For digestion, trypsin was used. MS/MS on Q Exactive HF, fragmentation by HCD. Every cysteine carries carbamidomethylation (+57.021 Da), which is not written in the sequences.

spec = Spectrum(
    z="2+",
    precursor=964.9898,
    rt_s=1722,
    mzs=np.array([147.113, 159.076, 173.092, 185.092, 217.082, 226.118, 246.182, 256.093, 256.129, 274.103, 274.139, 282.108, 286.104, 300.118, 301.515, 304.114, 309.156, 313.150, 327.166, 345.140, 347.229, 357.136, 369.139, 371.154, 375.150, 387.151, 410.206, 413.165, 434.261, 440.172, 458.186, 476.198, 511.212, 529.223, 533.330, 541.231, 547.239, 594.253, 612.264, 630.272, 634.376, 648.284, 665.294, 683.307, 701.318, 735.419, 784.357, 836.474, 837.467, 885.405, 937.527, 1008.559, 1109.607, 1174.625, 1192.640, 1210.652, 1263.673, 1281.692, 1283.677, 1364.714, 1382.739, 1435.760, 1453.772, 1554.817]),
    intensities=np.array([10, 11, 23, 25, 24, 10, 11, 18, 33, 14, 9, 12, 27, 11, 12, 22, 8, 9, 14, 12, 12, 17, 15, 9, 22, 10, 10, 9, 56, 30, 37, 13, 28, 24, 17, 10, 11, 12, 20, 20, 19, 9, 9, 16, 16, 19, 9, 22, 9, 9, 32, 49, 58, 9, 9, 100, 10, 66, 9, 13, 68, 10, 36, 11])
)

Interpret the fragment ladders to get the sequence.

Precursor (2+) at m/z 964.9898: neutral mass 1927.965 Da.

The y series is read from the C-terminus and starts from water plus a proton (19.018):
y1 147.113: +128.095 = K
y2 246.182: +99.069 = V
y3 347.229: +101.047 = T
y4 434.261: +87.032 = S
y5 533.330: +99.069 = V
y6 634.376: +101.046 = T
y7 735.419: +101.043 = T
y8 836.474: +101.055 = T
y9 937.527: +101.053 = T
y10 1008.559: +71.032 = A
y11 1109.607: +101.048 = T
y12 1210.652: +101.045 = T
y13 1281.692: +71.040 = A
y14 1382.739: +101.047 = T
y15 1453.772: +71.033 = A
y16 1554.817: +101.045 = T
Subtracting the last y ion from MH+: 374.16 = a gap that this step does not resolve

b series read N-terminus first; origin at a proton (1.007):
b2 159.076: +158.069 = a gap, perhaps A + S, or G + T
b3 274.103: +115.027 = D
b4 375.150: +101.047 = T
b5 476.198: +101.048 = T
b6 547.239: +71.041 = A
b7 648.284: +101.045 = T

That gives <gap 158.069>DTTATATTATTTTVSTVK; these steps do not settle the rest.

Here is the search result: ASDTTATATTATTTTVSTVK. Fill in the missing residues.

The gap of 158.069 is AS, calculated 158.069.
Peptide mass: 1927.959 Da (calculated).

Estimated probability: 99%
Fragment assignments: 147.113 [y1+]; 159.076 [b2+]; 173.092 [internal TA]; 217.082 [internal DT]; 246.182 [y2+]; 256.093 [b3-H2O+]; 256.129 [internal TTA-H2O]; 274.103 [b3+]; 274.139 [internal TTA]; 286.104 [internal SDT-H2O]; 304.114 [internal SDT]; 347.229 [y3+]; 375.150 [b4+]; 434.261 [y4+]; 458.186 [b5-H2O+]; 476.198 [b5+]; 529.223 [b6-H2O+]; 533.330 [y5+]; 547.239 [b6+]; 630.272 [b7-H2O+]; 634.376 [y6+]; 648.284 [b7+]; 735.419 [y7+]; 836.474 [y8+]; 937.527 [y9+]; 1008.559 [y10+]; 1109.607 [y11+]; 1192.640 [y12-H2O+]; 1210.652 [y12+]; 1263.673 [y13-H2O+]; 1281.692 [y13+]; 1382.739 [y14+]; 1435.760 [y15-H2O+]; 1453.772 [y15+]; 1554.817 [y16+]